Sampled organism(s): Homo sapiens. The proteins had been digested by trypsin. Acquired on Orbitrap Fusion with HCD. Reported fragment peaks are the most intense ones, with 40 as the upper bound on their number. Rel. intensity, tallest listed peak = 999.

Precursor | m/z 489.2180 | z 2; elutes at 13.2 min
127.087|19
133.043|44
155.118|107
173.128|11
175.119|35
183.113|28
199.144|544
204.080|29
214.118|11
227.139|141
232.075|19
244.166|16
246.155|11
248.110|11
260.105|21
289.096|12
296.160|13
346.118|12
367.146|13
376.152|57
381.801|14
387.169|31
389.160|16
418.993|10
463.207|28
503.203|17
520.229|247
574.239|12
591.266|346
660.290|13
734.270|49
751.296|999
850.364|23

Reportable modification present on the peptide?
Yes, this peptide carries an acetaldehyde adduct on the N-terminus, carbamidomethylation on C3 and carbamidomethylation on C7.

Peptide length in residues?
9 residues.

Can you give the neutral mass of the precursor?
From (m/z − 1.00728) × 2 we get 976.421 Da.

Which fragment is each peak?
* 133.04 = immonium C(cam)
* 175.12 = y1
* 199.14 = a2
* 204.08 = int C[+57.0215]A-CO
* 227.14 = b2
* 232.08 = int C[+57.0215]A
* 246.16 = y2
* 260.11 = int VC[+57.0215]
* 289.10 = int C[+57.0215]AG
* 346.12 = int C[+57.0215]AGG
* 376.15 = y7++
* 387.17 = b3
* 389.16 = y3-NH3
* 463.21 = y4
* 503.20 = y5-NH3
* 520.23 = y5
* 574.24 = y6-NH3
* 591.27 = y6
* 734.27 = y7-NH3
* 751.30 = y7
* 850.36 = y8

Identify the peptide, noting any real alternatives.
* [+26.0157]-TVC[+57.0215]AGGC[+57.0215]AR (85%)

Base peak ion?
m/z 751.296 is identified as y7, representing the last 7 residues (CAGGCAR), charge 1+.

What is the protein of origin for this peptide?
Receptor tyrosine-protein kinase erbB-2 (ERBB2, P04626), residues 218 to 226.